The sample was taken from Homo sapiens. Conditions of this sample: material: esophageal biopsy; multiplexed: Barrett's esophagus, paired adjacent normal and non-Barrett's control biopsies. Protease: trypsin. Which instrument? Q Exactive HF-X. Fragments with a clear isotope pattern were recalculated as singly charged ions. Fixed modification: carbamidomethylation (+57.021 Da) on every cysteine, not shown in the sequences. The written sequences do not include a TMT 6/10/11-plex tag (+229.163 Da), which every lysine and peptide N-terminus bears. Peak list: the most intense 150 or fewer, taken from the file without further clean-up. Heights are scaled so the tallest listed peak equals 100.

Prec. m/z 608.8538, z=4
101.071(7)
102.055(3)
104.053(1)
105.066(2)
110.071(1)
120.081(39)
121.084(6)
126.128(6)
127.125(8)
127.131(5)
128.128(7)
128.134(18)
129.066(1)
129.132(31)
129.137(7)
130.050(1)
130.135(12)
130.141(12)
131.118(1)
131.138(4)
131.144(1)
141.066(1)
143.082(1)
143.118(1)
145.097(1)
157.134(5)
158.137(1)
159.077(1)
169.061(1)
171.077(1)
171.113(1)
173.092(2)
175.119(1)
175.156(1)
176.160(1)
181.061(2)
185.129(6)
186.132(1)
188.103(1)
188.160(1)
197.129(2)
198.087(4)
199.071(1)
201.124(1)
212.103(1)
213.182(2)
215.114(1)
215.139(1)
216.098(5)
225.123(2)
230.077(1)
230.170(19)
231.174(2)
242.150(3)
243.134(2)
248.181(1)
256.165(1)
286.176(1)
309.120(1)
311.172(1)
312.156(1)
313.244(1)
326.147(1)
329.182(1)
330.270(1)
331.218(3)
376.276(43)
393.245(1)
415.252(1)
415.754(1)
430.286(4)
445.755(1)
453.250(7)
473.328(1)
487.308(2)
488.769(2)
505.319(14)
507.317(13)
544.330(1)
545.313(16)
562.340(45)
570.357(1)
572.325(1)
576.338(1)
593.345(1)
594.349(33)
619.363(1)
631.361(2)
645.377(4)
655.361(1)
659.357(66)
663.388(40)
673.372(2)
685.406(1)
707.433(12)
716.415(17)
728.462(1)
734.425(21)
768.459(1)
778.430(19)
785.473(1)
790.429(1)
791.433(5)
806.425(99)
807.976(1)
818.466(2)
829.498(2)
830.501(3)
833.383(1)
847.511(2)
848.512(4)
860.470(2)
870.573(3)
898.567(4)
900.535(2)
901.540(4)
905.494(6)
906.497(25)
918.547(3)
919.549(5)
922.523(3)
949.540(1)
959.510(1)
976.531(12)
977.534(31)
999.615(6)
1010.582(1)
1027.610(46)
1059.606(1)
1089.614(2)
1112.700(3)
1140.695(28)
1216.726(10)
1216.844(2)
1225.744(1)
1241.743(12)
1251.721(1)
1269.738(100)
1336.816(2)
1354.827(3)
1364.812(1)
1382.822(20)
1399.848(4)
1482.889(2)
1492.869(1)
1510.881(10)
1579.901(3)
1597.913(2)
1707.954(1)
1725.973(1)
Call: RTLQGLEIELQSQLSMK
Probability: 70%
Next best: RTIQGLEIELQSQLSMK, 25%
Precursor neutral mass: 2431.386 Da
Annotation for the first candidate: y1+ (376.276); y2+ (507.317); y3+ (594.349); y4+ (707.433); y6+ (922.523); b4+ (728.462); b5++ (393.245); b6+ (898.567); b7+ (1027.610); b8+ (1140.695); b9+ (1269.738); b10+ (1382.822); b11+ (1510.881); b12+ (1597.913); b13+ (1725.973); y3-H2O+ (576.338); y5-NH3+ (818.466); y6-NH3+ (905.494); y6-NH3++ (453.250); b5-NH3+ (768.459); b7-NH3+ (1010.582); b8-NH3++ (562.340); b9-H2O+ (1251.721); b10-H2O+ (1364.812); b11-H2O+ (1492.869); b12-H2O+ (1579.901); b13-H2O+ (1707.954); a6+ (870.573); a7+ (999.615); a8+ (1112.700); a9+ (1241.743); a10+ (1354.827); a11+ (1482.889); internal LQS-H2O (311.172); internal LQS (329.182); immonium Q (101.071); immonium E (102.055); immonium M (104.053); tag ion (230.170); tag reporter (126.128); tag reporter (127.125); tag reporter (127.131); tag reporter (128.128); tag reporter (128.134); tag reporter (129.132); tag reporter (129.137); tag reporter (130.135); tag reporter (130.141); tag reporter (131.138); tag reporter (131.144); tag ion iso1 (231.174)